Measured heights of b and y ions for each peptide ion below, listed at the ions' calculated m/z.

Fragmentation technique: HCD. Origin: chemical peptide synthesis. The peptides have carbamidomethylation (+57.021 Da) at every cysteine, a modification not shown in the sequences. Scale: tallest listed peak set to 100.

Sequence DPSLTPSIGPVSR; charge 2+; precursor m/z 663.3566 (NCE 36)
175.119 4 y1
213.087 10 b2
262.151 1 y2
300.119 21 b3
406.735 3 y8^2
413.203 4 b4
458.272 4 y4
514.251 8 b5
515.294 12 y5
628.378 5 y6
715.410 8 y7
812.462 100 y8
913.510 35 y9
1026.594 9 y10
1113.626 8 y11

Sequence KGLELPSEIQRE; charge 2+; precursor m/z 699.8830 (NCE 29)
186.124 4 b2
299.208 7 b3
304.162 1 y2
428.250 13 b4
429.719 2 y7^2
432.220 2 y3
486.261 1 y8^2
541.334 31 b5
545.304 4 y4
626.356 4 b11^2
674.347 2 y5
761.379 5 y6
854.462 2 b8
858.432 100 y7
967.546 2 b9
971.516 23 y8
1100.558 11 y9
1213.642 6 y10
1270.664 16 y11

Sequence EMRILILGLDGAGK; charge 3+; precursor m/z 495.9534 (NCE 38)
147.113 21 y1
204.134 40 y2
265.641 2 b4^2
275.171 18 y3
280.656 2 y6^2
322.183 2 b5^2
332.193 53 y4
417.191 29 b3
447.220 97 y5
530.276 31 b4
560.304 16 y6
617.325 75 y7
643.360 100 b5
730.409 24 y8
756.444 81 b6
869.528 3 b7
926.549 16 b8

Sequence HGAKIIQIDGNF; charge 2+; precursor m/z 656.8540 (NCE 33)
166.086 50 y1
195.088 50 b2
266.125 30 b3
280.129 38 y2
310.698 8 b6^2
337.151 16 y3
374.727 28 b7^2
394.220 36 b4
431.269 54 b8^2
452.178 16 y4
488.782 83 b9^2
507.304 50 b5
517.293 24 b10^2
565.262 22 y5
574.315 50 b11^2
620.388 100 b6
693.320 6 y6
748.446 97 b7
861.531 67 b8
976.557 29 b9
1033.579 25 b10
1147.622 16 b11
1175.642 14 y11

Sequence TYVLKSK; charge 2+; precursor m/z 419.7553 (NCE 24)
147.113 2 y1
234.145 6 y2
265.118 40 b2
287.700 3 y5^2
362.240 9 y3
364.187 7 b3
369.231 10 y6^2
475.324 30 y4
574.392 100 y5
737.456 9 y6

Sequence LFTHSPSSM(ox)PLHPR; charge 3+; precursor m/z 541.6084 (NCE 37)
175.119 17 y1
205.119 4 y3^2
261.160 9 b2
272.172 34 y2
310.187 11 y5^2
409.231 29 y3
427.221 1 y7^2
499.266 4 b4
519.263 5 y9^2
522.315 12 y4
562.779 2 y10^2
586.298 14 b5
619.367 100 y5
770.383 1 b7
853.435 2 y7
857.415 5 b8
940.467 5 y8
1004.451 2 b9
1037.520 4 y9
1124.552 1 y10

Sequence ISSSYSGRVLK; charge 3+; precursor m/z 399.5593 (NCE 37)
147.113 25 y1
201.123 11 b2
260.197 10 y2
330.214 4 y6^2
359.265 4 y3
411.745 9 y7^2
455.261 6 y8^2
498.777 2 y9^2
515.366 2 y4
572.388 28 y5
659.420 100 y6
822.483 34 y7
909.515 28 y8
937.474 1 b9
996.547 3 y9

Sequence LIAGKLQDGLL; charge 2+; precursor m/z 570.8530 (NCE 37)
132.102 47 y1
227.175 99 b2
245.186 12 y2
298.213 8 b3
355.234 5 b4
417.234 2 y4
483.329 16 b5
514.311 3 y10^2
545.293 18 y5
596.413 10 b6
658.377 8 y6
724.472 9 b7
786.472 11 y7
839.499 3 b8
843.493 24 y8
896.520 41 b9
914.531 100 y9
1009.604 6 b10
1027.615 7 y10

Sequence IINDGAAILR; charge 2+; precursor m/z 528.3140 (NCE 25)
175.119 2 y1
227.175 31 b2
288.203 3 y2
341.218 7 b3
401.287 3 y3
415.230 4 y8^2
456.245 3 b4
471.772 6 y9^2
472.324 7 y4
543.361 4 y5
600.383 16 y6
715.410 14 y7
829.453 100 y8
942.537 7 y9

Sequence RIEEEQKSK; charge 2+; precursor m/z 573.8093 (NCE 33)
147.113 34 y1
234.145 76 y2
270.192 5 b2
362.240 16 y3
399.235 14 b3
490.298 5 y4
500.757 45 b8^2
528.278 21 b4
657.320 62 b5
785.379 74 b6
913.474 100 b7
1000.506 17 b8

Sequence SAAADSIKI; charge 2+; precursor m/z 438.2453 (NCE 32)
132.102 9 y1
159.076 100 b2
230.114 28 b3
260.197 78 y2
301.151 3 b4
373.281 8 y3
416.178 3 b5
460.313 15 y4
503.210 2 b6
575.340 30 y5
646.377 41 y6
717.414 69 y7
788.451 5 y8

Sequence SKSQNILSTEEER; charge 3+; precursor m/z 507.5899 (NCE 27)
175.119 3 y1
216.134 4 b2
273.138 7 b5^2
304.162 6 y2
329.680 16 b6^2
332.151 5 y5^2
375.667 4 y6^2
386.222 4 b7^2
429.738 3 b8^2
431.225 2 b4
432.209 2 y7^2
433.204 12 y3
545.268 31 b5
562.247 18 y4
658.352 54 b6
663.294 24 y5
750.326 100 y6
771.436 8 b7
858.468 2 b8
863.411 28 y7

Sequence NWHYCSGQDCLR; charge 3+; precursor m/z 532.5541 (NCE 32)
175.119 24 y1
224.620 4 y3^2
282.134 2 y4^2
288.203 16 y2
301.130 13 b2
346.163 1 y5^2
381.145 2 b5^2
424.661 1 b6^2
438.188 17 b3
448.234 49 y3
453.172 2 b7^2
498.205 1 y8^2
563.261 100 y4
601.252 11 b4
648.266 10 y10^2
691.319 31 y5
741.306 2 y11^2
748.341 30 y6
761.282 9 b5
835.373 21 y7
848.314 4 b6
905.336 6 b7
995.403 7 y8
1158.467 8 y9